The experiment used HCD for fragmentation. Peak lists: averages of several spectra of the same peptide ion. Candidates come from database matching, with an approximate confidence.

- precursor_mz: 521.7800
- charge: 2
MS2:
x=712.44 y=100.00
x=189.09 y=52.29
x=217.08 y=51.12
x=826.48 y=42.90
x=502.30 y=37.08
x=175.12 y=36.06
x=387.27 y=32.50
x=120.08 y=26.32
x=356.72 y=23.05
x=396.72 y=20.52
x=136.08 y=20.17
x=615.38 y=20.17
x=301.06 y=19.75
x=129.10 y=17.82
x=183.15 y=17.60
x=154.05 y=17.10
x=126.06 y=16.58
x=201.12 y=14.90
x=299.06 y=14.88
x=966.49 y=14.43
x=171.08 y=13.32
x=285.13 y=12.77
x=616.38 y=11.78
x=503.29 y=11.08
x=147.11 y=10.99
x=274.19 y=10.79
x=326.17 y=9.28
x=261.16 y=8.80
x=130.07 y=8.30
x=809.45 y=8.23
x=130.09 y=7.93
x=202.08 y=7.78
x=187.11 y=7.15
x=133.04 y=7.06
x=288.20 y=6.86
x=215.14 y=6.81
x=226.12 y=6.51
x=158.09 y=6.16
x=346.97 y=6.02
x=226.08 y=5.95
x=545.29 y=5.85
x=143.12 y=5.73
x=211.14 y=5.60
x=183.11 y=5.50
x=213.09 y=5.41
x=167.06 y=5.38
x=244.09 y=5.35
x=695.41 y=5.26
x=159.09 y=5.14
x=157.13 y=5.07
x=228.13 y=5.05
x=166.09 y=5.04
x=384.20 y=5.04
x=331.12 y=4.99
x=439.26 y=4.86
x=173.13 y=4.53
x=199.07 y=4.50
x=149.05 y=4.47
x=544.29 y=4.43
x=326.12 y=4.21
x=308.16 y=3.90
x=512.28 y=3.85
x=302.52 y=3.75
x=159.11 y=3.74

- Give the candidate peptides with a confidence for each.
  SENPIDLVR (99%)

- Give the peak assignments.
  712.44 -> y6 | 189.09 -> a2 | 217.08 -> b2 | 826.48 -> y7 | 502.30 -> y4 | 175.12 -> y1 | 387.27 -> y3 | 356.72 -> y6++ | 615.38 -> y5 | 183.15 -> int. PI-CO | 616.38 -> y5 isotope | 503.29 -> y4 isotope | 274.19 -> y2 | 326.17 -> int. PID | 809.45 -> y7-NH3 | 158.09 -> y1-NH3 | 226.08 -> int. EN-H2O | 211.14 -> int. PI | 244.09 -> int. EN | 695.41 -> y6-NH3 | 331.12 -> b3 | 439.26 -> int. PIDL | 199.07 -> b2-H2O

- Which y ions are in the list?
  y1, y2, y3, y4, y5, y6 and y7.